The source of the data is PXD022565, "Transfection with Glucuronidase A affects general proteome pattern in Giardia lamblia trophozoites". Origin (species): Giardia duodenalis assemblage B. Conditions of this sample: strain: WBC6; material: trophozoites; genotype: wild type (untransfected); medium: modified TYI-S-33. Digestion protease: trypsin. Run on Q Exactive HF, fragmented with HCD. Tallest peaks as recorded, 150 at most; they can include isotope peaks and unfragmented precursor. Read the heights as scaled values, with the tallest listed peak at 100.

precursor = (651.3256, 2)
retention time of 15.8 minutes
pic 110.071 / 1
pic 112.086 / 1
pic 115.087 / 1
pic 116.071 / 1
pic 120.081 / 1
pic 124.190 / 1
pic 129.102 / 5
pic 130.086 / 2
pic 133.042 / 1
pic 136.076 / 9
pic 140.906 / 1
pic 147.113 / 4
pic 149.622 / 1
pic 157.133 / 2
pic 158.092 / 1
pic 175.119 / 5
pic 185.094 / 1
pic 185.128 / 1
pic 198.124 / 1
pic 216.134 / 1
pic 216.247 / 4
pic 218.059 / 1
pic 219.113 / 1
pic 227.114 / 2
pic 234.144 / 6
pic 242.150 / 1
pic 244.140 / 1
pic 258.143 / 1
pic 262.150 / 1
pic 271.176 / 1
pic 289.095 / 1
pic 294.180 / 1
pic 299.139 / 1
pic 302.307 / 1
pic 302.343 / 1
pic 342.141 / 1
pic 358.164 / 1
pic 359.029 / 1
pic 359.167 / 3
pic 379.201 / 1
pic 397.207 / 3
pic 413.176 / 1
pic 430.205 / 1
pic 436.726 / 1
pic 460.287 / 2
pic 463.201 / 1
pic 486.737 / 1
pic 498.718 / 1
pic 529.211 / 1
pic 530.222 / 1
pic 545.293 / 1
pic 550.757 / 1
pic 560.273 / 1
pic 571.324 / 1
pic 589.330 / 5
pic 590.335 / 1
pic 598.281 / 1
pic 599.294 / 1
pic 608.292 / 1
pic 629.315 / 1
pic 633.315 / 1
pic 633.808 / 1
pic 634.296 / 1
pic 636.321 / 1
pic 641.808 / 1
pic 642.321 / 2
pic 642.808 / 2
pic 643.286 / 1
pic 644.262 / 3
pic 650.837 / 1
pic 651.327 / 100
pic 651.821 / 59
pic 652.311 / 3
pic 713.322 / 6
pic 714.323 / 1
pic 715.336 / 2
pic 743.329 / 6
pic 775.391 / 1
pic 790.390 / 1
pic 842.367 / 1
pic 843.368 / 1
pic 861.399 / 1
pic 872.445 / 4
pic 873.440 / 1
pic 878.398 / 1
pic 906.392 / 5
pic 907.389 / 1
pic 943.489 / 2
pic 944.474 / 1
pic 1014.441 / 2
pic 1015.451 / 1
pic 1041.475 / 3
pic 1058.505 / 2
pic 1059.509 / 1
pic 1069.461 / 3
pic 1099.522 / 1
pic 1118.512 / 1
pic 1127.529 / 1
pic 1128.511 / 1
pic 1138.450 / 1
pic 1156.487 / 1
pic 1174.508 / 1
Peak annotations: immonium R-NH3 (112.086), y1-NH3 (158.092), y1 (175.119), b2-NH3 (227.114), b2 (244.140), y2-NH3 (271.176), b3-NH3 (342.141), b3 (359.167), b4-NH3 (413.176), b4 (430.205), y8²⁺ (436.726), y4 (460.287), b9-H2O²⁺ (463.201), b10-H2O²⁺ (498.718), y5-H2O (571.324), y5 (589.330), y5 isotope (590.335), y11-NH3²⁺ (599.294), parent-H2O²⁺ (642.321), parent-NH3²⁺ (642.808), parent²⁺ (651.327), b7 (713.322), b7 isotope (714.323), y7 (775.391), b8 (842.367), b8 isotope (843.368), y8 (872.445), y9 (943.489), b10 (1014.441), b10 isotope (1015.451), y10-NH3 (1041.475), y10 (1058.505), y10 isotope (1059.509), b11 (1127.529)
Proposed sequence: SRDAPADETAIR
Chance of being right: 0.99
Alternatives: none in contention
Mods: none
Chemical formula: C52H88N18O21
Monoisotopic mass: 1300.6371 Da
Matched intensity: 51%
Cleavages seen: 8 of 11
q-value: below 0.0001
Residues whose order the peaks leave open: S1-R2, A6-D7, T9-A10